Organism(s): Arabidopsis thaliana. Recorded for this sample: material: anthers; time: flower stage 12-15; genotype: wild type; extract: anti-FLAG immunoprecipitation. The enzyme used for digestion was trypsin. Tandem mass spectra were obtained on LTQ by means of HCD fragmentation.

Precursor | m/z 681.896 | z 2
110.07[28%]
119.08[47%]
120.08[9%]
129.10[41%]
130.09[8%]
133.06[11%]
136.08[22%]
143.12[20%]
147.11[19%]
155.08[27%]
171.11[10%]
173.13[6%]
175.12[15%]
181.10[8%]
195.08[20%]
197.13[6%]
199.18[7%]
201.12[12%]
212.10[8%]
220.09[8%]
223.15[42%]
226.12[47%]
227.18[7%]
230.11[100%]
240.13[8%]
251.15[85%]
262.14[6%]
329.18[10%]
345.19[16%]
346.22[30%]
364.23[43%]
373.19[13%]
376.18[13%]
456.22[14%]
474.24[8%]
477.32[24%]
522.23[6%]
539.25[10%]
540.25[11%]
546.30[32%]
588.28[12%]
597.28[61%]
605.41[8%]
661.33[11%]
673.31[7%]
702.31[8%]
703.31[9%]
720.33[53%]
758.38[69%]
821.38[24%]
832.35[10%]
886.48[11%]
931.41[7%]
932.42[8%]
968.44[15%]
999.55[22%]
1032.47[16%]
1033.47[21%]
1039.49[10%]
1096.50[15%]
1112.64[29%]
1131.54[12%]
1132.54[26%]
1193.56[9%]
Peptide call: HLILKPN[Deamidated]GSNLR (99%)
Elemental formula: C60H103N19O17
Matched intensity: 34%
Bonds covered: 7 of 11
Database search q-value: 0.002
Precursor neutral mass: 1361.777 Da
What each peak is:
110.07[28%] imm(H)
119.08[47%] none
120.08[9%] none
129.10[41%] none
130.09[8%] none
133.06[11%] none
136.08[22%] none
143.12[20%] none
147.11[19%] none
155.08[27%] none
171.11[10%] none
173.13[6%] none
175.12[15%] y1
181.10[8%] none
195.08[20%] none
197.13[6%] none
199.18[7%] none
201.12[12%] none
212.10[8%] none
220.09[8%] none
223.15[42%] a2
226.12[47%] none
227.18[7%] none
230.11[100%] none
240.13[8%] none
251.15[85%] b2
262.14[6%] none
329.18[10%] none
345.19[16%] none
346.22[30%] b3-H2O
364.23[43%] b3
373.19[13%] none
376.18[13%] none
456.22[14%] none
474.24[8%] none
477.32[24%] b4
522.23[6%] none
539.25[10%] none
540.25[11%] none
546.30[32%] y5
588.28[12%] none
597.28[61%] none
605.41[8%] b5
661.33[11%] y6
673.31[7%] none
702.31[8%] none
703.31[9%] none
720.33[53%] none
758.38[69%] y7
821.38[24%] none
832.35[10%] none
886.48[11%] y8
931.41[7%] none
932.42[8%] none
968.44[15%] none
999.55[22%] y9
1032.47[16%] none
1033.47[21%] none
1039.49[10%] none
1096.50[15%] none
1112.64[29%] y10
1131.54[12%] none
1132.54[26%] none
1193.56[9%] none